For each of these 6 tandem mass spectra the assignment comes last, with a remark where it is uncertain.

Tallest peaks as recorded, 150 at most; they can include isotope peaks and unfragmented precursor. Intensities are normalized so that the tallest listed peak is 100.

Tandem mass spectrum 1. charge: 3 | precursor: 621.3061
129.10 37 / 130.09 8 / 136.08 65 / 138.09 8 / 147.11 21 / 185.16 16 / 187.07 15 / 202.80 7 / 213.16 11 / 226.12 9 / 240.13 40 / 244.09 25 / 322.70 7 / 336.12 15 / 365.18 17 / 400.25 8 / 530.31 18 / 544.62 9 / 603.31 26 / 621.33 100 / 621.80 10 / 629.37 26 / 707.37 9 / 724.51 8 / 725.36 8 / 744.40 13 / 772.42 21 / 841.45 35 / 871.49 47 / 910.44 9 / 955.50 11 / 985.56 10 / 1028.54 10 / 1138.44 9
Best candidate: GDYLDTNKNPDVNLGAR, 90%
Intensity explained: 28% | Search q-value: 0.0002 | Source protein: RagB/SusD family nutrient uptake outer membrane protein (BKM63_00025, A0A1J7BYA9) | Taxon: Flavobacterium johnsoniae | Order taken from the database: G1-Y3, D5-K8, N13-R17
What each peak is:
136.08 imm. Y
841.45 y8
629.37 y6
530.31 y5
336.12 b3
744.40 y7
955.50 y9
707.37 y13²⁺

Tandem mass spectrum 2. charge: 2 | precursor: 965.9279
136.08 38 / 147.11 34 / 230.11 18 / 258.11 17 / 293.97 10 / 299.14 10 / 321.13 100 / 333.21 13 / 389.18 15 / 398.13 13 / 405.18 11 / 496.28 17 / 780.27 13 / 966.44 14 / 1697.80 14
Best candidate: QEFYNDFNDYVYSVK, 90%
Intensity explained: 48% | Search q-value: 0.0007 | Source protein: Peptidase M1 membrane alanine aminopeptidase domain-containing protein (SAMN05444388_102437, A0A1M5J9L9) | Taxon: Flavobacterium johnsoniae | Order taken from the database: Q1-E2, Y4-V11, S13-V14
What each peak is:
136.08 imm. Y
147.11 y1
230.11 a2
258.11 b2
496.28 y4
780.27 b6-NH3
333.21 y3
405.18 b3

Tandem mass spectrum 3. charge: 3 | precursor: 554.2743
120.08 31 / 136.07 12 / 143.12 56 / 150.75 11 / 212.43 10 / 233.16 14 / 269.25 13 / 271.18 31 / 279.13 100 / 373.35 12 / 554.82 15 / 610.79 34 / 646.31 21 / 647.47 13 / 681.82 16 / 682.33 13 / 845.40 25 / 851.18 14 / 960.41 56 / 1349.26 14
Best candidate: AGGIAAFIDAEHAFDR, 90%
Intensity explained: 38% | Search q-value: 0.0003 | Source protein: Protein RecA (recA, A0A1J7CBC5) | Taxon: Flavobacterium johnsoniae | Order taken from the database: A1-I4, F7-I8, A10-R16
What each peak is:
960.41 y8
610.79 y10²⁺
120.08 imm. F
845.40 y7
646.31 y11²⁺
681.82 y12²⁺
682.33 y12²⁺+i

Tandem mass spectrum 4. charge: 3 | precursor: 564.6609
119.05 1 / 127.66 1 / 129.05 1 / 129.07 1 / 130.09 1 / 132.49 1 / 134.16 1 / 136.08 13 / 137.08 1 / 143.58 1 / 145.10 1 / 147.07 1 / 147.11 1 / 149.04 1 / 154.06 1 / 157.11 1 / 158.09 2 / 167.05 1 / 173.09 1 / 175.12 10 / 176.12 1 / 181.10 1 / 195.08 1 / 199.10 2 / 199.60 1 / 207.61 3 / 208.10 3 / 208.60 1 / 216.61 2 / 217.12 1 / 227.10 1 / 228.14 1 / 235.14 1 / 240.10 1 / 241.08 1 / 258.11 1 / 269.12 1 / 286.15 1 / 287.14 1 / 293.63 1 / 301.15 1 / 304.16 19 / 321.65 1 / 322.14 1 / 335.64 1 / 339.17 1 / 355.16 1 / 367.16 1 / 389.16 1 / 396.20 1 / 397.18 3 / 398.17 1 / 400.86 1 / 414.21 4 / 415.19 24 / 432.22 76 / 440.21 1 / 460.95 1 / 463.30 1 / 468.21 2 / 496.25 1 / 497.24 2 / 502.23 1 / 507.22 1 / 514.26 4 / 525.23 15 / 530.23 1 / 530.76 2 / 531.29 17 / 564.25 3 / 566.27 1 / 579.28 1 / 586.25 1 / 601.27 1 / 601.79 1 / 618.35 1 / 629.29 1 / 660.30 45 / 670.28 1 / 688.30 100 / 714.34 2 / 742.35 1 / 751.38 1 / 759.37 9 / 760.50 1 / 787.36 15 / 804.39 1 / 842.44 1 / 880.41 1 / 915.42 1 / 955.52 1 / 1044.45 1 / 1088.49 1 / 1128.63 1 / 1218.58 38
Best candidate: QFVGKKVGDVVTVSTK, 60%
What each peak is:
432.22 b4
415.19 b4-NH3
414.21 b4-H2O
147.11 y1
130.09 y1-NH3

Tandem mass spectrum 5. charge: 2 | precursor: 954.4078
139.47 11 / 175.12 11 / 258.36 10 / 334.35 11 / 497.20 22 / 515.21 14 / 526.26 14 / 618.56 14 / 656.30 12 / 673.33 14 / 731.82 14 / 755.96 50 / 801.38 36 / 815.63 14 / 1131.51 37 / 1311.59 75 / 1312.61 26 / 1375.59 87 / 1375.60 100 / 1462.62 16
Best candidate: EGTGTSPM[Oxidation]NTDGAFTSYR, 90%
Intensity explained: 59% | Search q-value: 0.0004 | Source protein: Uncharacterized protein (SAMN05444388_10328, A0A1M5KDT6) | Taxon: Flavobacterium johnsoniae | Order taken from the database: E1-T5, P7-M8, N9-D11, G12-A13, T15-Y17
What each peak is:
1375.60 y12
1311.59 y12-CH4SO
1131.51 y10
801.38 y7
1462.62 y13
731.82 y13²⁺
526.26 y4
515.21 b6-H2O
673.33 y5
656.30 y5-NH3
175.12 y1

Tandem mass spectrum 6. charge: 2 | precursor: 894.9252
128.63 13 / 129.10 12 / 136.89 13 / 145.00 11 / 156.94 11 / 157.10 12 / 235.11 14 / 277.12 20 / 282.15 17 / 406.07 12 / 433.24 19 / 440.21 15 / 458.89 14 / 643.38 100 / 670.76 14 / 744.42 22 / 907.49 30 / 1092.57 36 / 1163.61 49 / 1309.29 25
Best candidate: DSFEFANAYTPLGTQK, 90%
Intensity explained: 66% | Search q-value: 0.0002 | Source protein: DUF6298 domain-containing protein (Fjoh_4090, A5FCG5) | Taxon: Flavobacterium johnsoniae | Order taken from the database: D1-F5, N7-A8, P11-L12, G13-K16
What each peak is:
643.38 y6
1163.61 y11
1092.57 y10
907.49 y8
744.42 y7
277.12 int. FE
433.24 y4
235.11 int. SF
129.10 y1-H2O

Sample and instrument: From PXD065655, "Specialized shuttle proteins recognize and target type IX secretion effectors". Biological source: Flavobacterium johnsoniae. The proteins underwent trypsin digestion. Mass spectrometer used: Q Exactive Plus. Processing: isotope clusters collapsed and converted to charge 1; other peaks left as measured.